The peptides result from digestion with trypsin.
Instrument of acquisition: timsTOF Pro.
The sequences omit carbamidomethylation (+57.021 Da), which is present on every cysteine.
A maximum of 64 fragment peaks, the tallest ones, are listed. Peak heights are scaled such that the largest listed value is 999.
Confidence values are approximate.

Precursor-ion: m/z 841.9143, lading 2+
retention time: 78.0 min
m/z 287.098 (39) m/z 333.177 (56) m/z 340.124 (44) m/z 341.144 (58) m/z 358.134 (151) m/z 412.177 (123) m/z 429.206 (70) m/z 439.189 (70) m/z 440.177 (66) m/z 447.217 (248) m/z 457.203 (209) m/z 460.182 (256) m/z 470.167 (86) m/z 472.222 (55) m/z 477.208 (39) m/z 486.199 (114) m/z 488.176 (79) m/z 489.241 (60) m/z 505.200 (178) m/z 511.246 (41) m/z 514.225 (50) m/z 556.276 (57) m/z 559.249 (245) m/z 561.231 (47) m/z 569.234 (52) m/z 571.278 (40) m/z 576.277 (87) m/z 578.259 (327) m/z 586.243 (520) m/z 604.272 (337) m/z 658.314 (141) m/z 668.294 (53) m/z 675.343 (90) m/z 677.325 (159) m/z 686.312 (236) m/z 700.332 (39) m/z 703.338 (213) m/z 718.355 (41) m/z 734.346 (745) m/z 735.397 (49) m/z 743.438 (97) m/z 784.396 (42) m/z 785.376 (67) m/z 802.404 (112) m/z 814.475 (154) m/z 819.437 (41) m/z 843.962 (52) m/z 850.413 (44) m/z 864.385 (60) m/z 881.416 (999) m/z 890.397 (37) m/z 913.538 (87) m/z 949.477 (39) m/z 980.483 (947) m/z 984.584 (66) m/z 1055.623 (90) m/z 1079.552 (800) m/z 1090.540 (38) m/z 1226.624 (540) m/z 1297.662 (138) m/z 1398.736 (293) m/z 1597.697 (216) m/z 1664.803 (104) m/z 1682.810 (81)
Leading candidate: VDGNAFVVFGVMNGEK (confidence 0.99)
PTMs: none; Elemental formula: C75H115N19O23S; Calculated mass: 1681.8134 Da; Matched intensity: 65%; Cleavages seen: 10 of 15; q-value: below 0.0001; Stretches of unproven order: V1-N4, G14-K16
Identified fragments: 881.42 y8, 980.48 y9, 1079.55 y10, 734.35 y7, 1226.62 y11, 604.27 b6, 578.26 y5, 447.22 y4, 686.31 b7-17, 703.34 b7, 457.20 b5, 677.33 y6, 358.13 int(DGNA), 1297.66 y12, 802.40 b8, 675.34 a7, 576.28 a6, 1682.81 parent, 429.21 y4-18, 439.19 b5-18, 785.38 b8-17, 440.18 b5-17, 864.39 y8-17, 333.18 y3, 561.23 y5-17, 784.40 b8-18, 949.48 b9, 287.10 int(DGN)
Likely interfering peptide: ITAPDMAAVAGAANVAIK (2+), giving 700.33 b7, 743.44 y8, 814.48 y9, 913.54 y10, 984.58 y11, 1055.62 y12, 1398.74 y15